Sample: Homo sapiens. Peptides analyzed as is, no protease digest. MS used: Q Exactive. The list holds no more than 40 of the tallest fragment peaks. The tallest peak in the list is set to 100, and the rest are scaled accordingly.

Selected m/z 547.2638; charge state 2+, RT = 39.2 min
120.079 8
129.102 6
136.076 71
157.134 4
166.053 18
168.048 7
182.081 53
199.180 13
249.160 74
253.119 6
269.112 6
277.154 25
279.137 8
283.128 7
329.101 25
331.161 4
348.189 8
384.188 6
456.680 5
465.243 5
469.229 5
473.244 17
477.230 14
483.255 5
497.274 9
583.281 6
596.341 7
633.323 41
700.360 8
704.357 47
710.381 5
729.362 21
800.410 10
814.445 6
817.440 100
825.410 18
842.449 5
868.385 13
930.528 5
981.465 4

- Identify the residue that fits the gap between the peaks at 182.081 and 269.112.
  That is a gap of 87.031, so it matches serine (S) (residue mass 87.032).

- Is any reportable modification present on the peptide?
  No modifications to list.

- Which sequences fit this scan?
  LPSQAVNDSY
Confidence: 0.99

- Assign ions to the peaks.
  182.08 is y1, 269.11 is y2, 497.27 is b5, 596.34 is b6, 710.38 is b7, 825.41 is b8, 384.19 is internal-PSQA, 483.26 is internal-PSQAV, 136.08 is imm. Y

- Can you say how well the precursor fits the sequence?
  Expected m/z 547.2617; deviation +3.9 ppm.

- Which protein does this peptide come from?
  Glutamate receptor ionotropic, NMDA 2A (GRIN2A, Q12879), residues 1391 to 1400.

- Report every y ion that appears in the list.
  y1 and y2.

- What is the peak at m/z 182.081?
  The peak at m/z 182.081 belongs to y1, i.e. the last residue (Y), charge 1+.